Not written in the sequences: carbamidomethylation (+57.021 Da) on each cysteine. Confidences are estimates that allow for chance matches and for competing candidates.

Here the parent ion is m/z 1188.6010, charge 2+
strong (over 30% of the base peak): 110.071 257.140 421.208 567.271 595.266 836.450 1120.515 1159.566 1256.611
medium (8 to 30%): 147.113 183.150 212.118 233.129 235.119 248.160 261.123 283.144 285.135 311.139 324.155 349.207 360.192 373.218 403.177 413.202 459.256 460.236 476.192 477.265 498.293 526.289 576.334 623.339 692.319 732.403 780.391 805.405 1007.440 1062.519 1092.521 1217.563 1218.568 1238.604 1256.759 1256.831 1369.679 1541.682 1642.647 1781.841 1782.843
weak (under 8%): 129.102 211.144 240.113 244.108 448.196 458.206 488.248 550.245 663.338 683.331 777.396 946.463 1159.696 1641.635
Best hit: FYFHPISDLPPPEPYVQTTK - almost certain, 99%
Modifications: none; Formula: C115H162N24O31; Calculated mass: 2375.1838 Da; Protein: WAS/WASL-interacting protein family member 1 (WIPF1, O43516); Precursor neutral mass: 2375.187 Da
Explained peaks: 110.071: H immonium | 129.102: y1-H2O | 147.113: y1 | 248.160: y2 | 283.144: a2 | 311.139: b2 | 324.155: int PPE | 349.207: y3 | 360.192: int PYV | 413.202: int PISD | 421.208: int PPPE | 448.196: int YFH | 458.206: b3 | 459.256: y4-H2O | 460.236: y4-NH3 | 477.265: y4 | 488.248: int PYVQ | 526.289: int PISDL | 567.271: a4 | 576.334: y5 | 595.266: b4 | 623.339: int PISDLP | 692.319: b5 | 777.396: y14-H2O++ | 805.405: b6 | 836.450: y7 | 1782.843: b15-H2O

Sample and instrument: Species of origin: Homo sapiens. Enzymatic digestion was performed using trypsin. Fragmented using HCD.